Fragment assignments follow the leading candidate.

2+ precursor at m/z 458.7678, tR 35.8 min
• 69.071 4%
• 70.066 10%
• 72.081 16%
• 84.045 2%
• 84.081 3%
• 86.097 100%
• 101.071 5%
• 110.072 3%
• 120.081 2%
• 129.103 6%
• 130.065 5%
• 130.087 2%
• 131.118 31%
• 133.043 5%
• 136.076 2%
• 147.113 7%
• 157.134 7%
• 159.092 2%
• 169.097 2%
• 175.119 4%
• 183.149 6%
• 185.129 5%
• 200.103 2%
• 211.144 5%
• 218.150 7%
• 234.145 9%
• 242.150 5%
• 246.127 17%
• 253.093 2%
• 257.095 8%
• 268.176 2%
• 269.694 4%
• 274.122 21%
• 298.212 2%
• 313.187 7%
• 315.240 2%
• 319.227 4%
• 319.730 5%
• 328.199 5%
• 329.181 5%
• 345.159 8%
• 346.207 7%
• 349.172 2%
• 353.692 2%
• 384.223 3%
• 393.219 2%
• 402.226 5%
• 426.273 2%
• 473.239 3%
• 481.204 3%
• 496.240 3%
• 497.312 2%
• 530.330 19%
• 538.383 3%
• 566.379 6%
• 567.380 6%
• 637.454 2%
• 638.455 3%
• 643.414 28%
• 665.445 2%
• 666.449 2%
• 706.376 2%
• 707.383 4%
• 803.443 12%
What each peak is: {"147.113": "y1", "218.150": "y2", "346.207": "y3", "530.330": "y5", "643.414": "y6", "803.443": "y7", "402.226": "y7²⁺", "274.122": "b2", "129.103": "y1-H2O", "130.087": "y1-NH3", "328.199": "y3-H2O", "329.181": "y3-NH3", "246.127": "a2", "157.134": "int. LA-CO", "185.129": "int. LA", "200.103": "int. QA", "242.150": "int. LQ", "298.212": "int. LAL", "313.187": "int. ALQ", "345.159": "int. C[+57.0215]LA", "384.223": "int. ALQA", "426.273": "int. LALQ", "84.045": "Q-NH3 immonium", "84.081": "K-NH3 immonium", "86.097": "L/I immonium", "101.071": "Q immonium", "133.043": "C(cam) immonium"}
Best candidate: IC[+57.0215]LALQAK
Estimated confidence: 0.99
Could also be: none
Chemical formula: C40H73N11O11S
Mass error: -0.1 ppm
Matched intensity: 63%
Bond coverage: 6 of 7
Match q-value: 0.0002
Observed mass: 915.521 Da
Order not shown by the fragments: A4-L5
Apparently also in the isolation window: KRPALVPLFDSK, 3+, precursor 457.61. Ions: y2 234.145, y3 349.172, y4 496.240, b5 566.379, b6 665.445, y6 706.376

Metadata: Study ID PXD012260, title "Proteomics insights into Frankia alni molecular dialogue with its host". Taxon: Frankia alni ACN14a. The sample: strain: ACN14a. The digest was prepared with trypsin. The mass spectrometer used for acquisition was Q Exactive.